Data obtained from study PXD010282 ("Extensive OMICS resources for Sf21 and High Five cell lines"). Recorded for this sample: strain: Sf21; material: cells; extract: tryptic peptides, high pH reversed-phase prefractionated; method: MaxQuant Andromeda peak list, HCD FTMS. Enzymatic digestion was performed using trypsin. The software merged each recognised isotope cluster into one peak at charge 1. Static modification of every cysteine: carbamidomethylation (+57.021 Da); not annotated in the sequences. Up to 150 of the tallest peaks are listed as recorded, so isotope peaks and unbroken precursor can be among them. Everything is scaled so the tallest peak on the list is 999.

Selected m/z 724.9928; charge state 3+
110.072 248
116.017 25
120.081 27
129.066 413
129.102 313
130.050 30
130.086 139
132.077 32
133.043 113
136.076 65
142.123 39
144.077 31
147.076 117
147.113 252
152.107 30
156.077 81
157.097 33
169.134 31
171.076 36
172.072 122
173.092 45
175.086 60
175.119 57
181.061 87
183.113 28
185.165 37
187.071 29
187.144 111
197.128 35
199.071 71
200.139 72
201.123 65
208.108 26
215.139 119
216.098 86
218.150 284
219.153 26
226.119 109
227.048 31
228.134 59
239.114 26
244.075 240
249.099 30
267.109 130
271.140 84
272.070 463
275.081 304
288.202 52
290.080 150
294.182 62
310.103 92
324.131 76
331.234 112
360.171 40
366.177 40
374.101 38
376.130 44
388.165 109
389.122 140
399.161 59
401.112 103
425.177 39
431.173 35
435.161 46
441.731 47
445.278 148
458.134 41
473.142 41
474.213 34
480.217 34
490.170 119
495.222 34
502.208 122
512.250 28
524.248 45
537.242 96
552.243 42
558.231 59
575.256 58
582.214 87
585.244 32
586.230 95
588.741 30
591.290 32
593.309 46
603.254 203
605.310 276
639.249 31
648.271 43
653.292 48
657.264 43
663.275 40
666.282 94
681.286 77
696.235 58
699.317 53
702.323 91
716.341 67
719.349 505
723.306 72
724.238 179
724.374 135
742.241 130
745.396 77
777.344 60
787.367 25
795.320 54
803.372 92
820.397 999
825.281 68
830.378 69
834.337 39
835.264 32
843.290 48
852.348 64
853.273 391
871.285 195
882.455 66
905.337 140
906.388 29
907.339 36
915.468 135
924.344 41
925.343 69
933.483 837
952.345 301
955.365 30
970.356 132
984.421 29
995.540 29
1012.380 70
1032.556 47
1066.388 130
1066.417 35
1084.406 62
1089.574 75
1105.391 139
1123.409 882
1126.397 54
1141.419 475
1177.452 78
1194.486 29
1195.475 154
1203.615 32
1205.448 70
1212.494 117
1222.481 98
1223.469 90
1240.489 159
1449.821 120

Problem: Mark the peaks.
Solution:
110.072,imm H
129.102,y1-H2O+
130.086,y1-NH3+
133.043,imm C(cam)
144.077,internal NG-CO
147.113,y1+
157.097,internal GV
172.072,internal NG
187.071,internal EG
187.144,internal LT-CO
197.128,internal LT-H2O
200.139,y2-H2O+
201.123,y2-NH3+
215.139,internal LT
216.098,internal TN
218.150,y2+
219.153,y2+ isotope
228.134,internal NI
239.114,internal EH-CO
249.099,internal EH-H2O
267.109,internal EH
271.140,internal VNG
272.070,b2-H2O+
275.081,internal NC
290.080,b2+
324.131,internal GEH
331.234,y3+
366.177,internal HEV
376.130,internal TNC
388.165,internal CNI
389.122,internal NCN
401.112,b3-H2O+
445.278,y4+
458.134,b4-H2O+
480.217,internal HEVN
490.170,internal TNCN
495.222,internal EHEV
502.208,internal NCNI
593.309,y11-H2O++
605.310,y5+
702.323,y6-NH3+
719.349,y6+
742.241,b6+
803.372,y7-NH3+
820.397,y7+
843.290,a7+
853.273,b7-H2O+
871.285,b7+
915.468,y8-H2O+
933.483,y8+
952.345,b8-H2O+
970.356,b8+
1032.556,y9+
1066.388,b9-H2O+
1084.406,b9+
1089.574,y10+
1123.409,b10-H2O+
1141.419,b10+
1203.615,y11+
1212.494,a11+
1222.481,b11-H2O+
1223.469,b11-NH3+
1240.489,b11+

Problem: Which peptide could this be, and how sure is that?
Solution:
1) ECEGEHEVNGVLTNCNIAK | 99%

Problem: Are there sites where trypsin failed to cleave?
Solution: No site was missed.